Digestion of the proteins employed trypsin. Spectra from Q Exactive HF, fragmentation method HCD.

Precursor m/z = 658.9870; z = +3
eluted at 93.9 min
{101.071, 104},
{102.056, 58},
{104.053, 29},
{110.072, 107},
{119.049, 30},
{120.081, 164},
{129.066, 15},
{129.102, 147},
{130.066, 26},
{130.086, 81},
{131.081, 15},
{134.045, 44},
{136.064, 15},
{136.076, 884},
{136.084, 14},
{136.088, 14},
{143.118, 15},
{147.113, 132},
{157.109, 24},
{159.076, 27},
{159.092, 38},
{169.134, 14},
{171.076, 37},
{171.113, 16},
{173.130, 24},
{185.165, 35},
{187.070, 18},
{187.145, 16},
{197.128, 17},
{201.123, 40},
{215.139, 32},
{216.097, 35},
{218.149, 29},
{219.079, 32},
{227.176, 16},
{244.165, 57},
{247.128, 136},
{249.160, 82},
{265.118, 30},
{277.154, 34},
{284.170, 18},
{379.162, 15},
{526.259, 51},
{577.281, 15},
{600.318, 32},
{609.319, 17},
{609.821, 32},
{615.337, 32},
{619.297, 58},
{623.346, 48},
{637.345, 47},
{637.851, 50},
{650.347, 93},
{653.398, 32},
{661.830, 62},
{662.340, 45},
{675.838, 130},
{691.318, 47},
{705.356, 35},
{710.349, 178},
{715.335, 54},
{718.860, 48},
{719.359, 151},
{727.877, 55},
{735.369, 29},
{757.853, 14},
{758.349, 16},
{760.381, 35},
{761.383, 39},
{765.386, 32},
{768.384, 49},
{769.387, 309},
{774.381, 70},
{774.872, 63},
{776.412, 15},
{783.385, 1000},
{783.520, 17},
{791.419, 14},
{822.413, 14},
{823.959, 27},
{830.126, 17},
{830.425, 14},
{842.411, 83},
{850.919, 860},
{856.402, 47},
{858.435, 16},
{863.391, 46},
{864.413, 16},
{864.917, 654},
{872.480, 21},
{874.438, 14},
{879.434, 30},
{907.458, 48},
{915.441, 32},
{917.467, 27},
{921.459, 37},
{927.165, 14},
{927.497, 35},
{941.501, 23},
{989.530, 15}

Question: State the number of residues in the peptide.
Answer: 16 amino acid residues.

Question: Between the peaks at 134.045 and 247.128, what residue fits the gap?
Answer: The gap equals 113.083 and corresponds to leucine or isoleucine (L/I), which has a residue mass of 113.084.

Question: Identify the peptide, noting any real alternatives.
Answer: RQGYGEGFRWLSQYID - 99%

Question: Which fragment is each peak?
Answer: y(1) = 134.045, y(2) = 247.128, b(6) = 691.318, b(9) 2+ = 526.259, b(10) 2+ = 619.297, b(11) 2+ = 675.838, b(12) 2+ = 719.359, b(13) 2+ = 783.385, b(14) 2+ = 864.917, b(15) 2+ = 921.459, b(12)-H2O 2+ = 710.349, b(13)-H2O 2+ = 774.381, b(13)-NH3 2+ = 774.872, b(14)-NH3 2+ = 856.402, int GE-CO = 159.076, int LS-CO = 173.130, int GE = 187.070, int LS = 201.123, int SQ = 216.097, int YI-CO = 249.160, int YI = 277.154, int SQY = 379.162, Imm-Q = 101.071, Imm-E = 102.056, Imm-F = 120.081, Imm-Y = 136.076, Imm-W = 159.092

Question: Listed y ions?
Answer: y1 and y2.

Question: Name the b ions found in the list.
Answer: b6, b9, b10, b11, b12, b13, b14 and b15.

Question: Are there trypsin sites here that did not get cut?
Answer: 2: after R1 and R9.

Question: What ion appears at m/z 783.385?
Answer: That peak, m/z 783.385, is b(13) 2+: the first 13 residues (RQGYGEGFRWLSQ), charge 2+.